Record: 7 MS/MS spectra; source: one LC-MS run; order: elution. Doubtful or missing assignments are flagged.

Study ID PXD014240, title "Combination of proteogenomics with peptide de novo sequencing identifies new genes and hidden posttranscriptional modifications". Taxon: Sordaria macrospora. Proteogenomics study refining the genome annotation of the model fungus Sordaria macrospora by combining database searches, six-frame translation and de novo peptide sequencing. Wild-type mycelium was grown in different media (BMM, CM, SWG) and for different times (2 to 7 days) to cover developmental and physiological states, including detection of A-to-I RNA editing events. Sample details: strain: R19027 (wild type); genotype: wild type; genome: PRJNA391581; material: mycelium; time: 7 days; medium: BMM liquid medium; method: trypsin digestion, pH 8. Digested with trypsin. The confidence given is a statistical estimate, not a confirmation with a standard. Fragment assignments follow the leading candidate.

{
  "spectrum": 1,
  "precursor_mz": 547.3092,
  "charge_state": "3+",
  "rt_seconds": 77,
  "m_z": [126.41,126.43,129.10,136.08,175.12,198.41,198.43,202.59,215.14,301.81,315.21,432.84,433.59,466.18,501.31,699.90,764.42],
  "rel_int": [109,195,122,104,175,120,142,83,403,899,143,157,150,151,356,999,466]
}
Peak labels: none made
Possible identities: no peptide assigned

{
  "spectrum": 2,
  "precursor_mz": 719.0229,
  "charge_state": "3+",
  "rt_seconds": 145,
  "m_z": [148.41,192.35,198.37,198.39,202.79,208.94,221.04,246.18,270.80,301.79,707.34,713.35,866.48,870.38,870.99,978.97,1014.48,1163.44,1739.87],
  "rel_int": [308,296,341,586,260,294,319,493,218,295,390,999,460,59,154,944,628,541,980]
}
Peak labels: none made
Possible identities: no confident match

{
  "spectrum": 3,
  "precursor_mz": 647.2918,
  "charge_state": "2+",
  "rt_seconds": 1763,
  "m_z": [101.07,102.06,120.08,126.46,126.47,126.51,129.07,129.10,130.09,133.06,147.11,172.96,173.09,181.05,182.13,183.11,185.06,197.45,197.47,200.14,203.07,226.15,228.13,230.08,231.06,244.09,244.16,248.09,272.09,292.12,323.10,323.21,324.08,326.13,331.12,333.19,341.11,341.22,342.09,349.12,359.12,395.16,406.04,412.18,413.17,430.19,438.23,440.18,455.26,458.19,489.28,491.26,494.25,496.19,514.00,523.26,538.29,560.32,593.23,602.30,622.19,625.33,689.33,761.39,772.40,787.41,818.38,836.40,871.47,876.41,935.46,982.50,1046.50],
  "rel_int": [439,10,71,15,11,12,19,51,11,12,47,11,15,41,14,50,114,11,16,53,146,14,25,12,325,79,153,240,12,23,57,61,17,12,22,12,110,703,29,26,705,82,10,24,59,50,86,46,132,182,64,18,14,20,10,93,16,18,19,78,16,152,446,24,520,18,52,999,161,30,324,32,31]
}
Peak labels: 147.11 [y1 +K] | 836.40 [y7] | 935.46 [y8 +V] | 230.08 [b2 +DN] | 359.12 [b3 +E] | 458.19 [b4 +V] | 129.10 [y1-H2O] | 130.09 [y1-NH3] | 818.38 [y7-H2O] | 1046.50 [y9-H2O] | 341.11 [b3-H2O] | 342.09 [b3-NH3] | 440.18 [b4-H2O] | 331.12 [a3] | 430.19 [a4] | 102.06 [imm E]
Possible identities: {"DNEVEGWPGYK": "65%"}

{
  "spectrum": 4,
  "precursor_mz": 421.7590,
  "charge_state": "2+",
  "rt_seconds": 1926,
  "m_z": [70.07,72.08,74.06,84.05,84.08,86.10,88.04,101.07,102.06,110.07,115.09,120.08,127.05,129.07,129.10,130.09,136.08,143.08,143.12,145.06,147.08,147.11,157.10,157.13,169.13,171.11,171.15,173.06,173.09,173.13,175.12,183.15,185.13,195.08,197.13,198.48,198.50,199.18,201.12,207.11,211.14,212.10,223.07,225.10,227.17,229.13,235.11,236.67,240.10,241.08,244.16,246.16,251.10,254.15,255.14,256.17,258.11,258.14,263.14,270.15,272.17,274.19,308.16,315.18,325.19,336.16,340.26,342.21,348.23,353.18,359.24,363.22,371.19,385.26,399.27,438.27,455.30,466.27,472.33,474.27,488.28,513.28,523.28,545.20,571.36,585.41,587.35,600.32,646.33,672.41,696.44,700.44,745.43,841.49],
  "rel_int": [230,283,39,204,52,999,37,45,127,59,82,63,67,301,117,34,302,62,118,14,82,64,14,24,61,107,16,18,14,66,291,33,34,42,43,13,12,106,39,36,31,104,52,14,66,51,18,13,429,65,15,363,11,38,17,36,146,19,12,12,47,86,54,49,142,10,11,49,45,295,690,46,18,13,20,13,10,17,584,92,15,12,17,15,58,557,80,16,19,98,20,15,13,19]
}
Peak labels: 175.12 [y1 +R] | 246.16 [y2 +A] | 359.24 [y3 +L] | 472.33 [y4 +L] | 236.67 [y4^2] | 585.41 [y5 +L] | 258.11 [b2 +EQ] | 371.19 [b3 +L] | 229.13 [y2-NH3] | 342.21 [y3-NH3] | 455.30 [y4-NH3] | 696.44 [y6-NH3] | 240.10 [b2-H2O] | 241.08 [b2-NH3] | 353.18 [b3-H2O] | 466.27 [b4-H2O] | 102.06 [a1] | 157.13 [internal LA-CO] | 185.13 [internal LA] | 199.18 [internal LL-CO] | 227.17 [internal LL] | 340.26 [internal LLL] | 84.05 [imm E-H2O] | 86.10 [imm L/I] | 101.07 [imm Q]
Possible identities: {"EQLLLAR": "85%"}

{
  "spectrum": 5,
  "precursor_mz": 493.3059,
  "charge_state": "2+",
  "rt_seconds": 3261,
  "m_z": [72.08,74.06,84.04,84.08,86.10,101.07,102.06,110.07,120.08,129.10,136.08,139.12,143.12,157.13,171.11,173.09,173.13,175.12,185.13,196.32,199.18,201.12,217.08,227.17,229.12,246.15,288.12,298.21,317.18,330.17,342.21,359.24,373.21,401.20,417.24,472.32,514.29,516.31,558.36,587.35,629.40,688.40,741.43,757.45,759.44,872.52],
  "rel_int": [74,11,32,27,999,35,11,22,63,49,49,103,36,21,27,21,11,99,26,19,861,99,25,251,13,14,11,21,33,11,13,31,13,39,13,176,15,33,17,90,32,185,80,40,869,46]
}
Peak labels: 175.12 [y1 +R] | 246.15 [y2 +A] | 688.40 [y6] | 759.44 [y7 +A] | 872.52 [y8 +I] | 227.17 [b2 +LI] | 298.21 [b3 +A] | 741.43 [y7-H2O] | 199.18 [a2] | 157.13 [internal IA-CO] | 185.13 [internal IA] | 217.08 [internal ES] | 288.12 [internal ESA] | 330.17 [internal IES] | 401.20 [internal IESA] | 84.04 [imm E-H2O] | 86.10 [imm L/I] | 102.06 [imm E]
Possible identities: {"LIALIESAR": "60%"}
Likely interfering peptide: DIQLVLER (2+), giving 229.12 [b2] | 417.24 [y3] | 516.31 [y4] | 629.40 [y5] | 757.45 [y6]

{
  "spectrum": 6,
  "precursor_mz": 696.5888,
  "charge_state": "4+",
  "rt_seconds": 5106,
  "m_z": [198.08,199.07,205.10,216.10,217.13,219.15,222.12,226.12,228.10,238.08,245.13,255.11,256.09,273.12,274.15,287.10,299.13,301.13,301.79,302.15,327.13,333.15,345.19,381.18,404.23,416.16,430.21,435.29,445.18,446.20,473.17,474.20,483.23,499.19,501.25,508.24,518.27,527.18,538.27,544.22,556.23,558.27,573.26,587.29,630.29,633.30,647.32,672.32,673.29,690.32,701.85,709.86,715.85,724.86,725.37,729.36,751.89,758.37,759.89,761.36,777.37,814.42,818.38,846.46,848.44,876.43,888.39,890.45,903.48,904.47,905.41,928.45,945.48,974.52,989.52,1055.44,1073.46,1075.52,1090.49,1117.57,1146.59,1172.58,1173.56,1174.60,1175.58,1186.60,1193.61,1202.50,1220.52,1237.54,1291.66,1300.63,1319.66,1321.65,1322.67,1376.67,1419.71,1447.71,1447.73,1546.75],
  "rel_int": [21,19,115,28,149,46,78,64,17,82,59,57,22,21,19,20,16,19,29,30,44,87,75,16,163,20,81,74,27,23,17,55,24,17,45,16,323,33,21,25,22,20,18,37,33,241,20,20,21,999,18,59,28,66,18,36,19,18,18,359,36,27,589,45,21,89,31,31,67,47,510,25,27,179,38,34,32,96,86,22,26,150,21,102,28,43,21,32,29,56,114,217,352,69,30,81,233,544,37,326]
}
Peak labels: none made
Possible identities: unassigned

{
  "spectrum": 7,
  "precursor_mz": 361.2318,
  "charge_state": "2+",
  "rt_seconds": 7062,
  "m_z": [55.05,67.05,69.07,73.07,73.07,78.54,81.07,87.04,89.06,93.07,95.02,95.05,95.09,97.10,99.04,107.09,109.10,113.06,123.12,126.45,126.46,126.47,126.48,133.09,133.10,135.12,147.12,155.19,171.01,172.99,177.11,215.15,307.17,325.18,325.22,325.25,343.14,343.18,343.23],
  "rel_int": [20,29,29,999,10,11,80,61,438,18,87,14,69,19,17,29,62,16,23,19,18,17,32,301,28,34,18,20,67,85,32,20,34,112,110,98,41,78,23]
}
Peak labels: none made
Possible identities: no confident match